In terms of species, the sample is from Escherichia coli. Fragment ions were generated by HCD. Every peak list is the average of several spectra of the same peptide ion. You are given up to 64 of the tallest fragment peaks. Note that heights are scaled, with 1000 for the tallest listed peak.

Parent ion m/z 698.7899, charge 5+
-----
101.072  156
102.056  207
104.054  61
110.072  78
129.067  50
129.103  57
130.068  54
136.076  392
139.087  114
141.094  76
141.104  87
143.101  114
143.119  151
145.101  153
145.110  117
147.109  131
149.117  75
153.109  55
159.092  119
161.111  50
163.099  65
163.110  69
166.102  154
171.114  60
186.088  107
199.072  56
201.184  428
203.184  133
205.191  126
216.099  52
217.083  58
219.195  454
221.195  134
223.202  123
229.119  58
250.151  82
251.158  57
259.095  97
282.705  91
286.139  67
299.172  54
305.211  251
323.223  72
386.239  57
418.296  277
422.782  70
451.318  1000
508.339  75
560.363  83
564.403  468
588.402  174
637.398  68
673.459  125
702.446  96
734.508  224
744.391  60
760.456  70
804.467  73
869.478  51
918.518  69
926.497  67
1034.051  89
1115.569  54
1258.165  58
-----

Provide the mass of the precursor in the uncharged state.
3488.913 Da = 5 × (m/z − 1.00728).

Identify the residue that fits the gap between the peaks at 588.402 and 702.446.
Gap: 114.044 | Match: asparagine (N) | Residue mass: 114.043

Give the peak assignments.
451.32 = y1 | 564.40 = y2 | 282.71 = y2 2+ | 734.51 = y4 | 418.30 = b1 | 588.40 = b3 | 702.45 = b4 | 918.52 = b6 | 804.47 = b9 2+ | 926.50 = b11 2+ | 1034.05 = b13 2+ | 1115.57 = b14 2+ | 286.14 = int. LDG | 299.17 = int. GIQ | 101.07 = imm Q | 102.06 = imm E | 136.08 = imm Y | 305.21 = tag ion

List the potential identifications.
{"(+304.21)-LGLNSEEQK(+304.21)EDTNYLDGIQGLLK(+304.21)": 0.99}

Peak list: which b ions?
b1, b3, b4, b6, b9, b11, b13 and b14.

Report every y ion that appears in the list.
y1, y2 and y4.

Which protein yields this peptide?
Uncharacterized protein YjjA (yjjA, P18390), residues 104 to 126.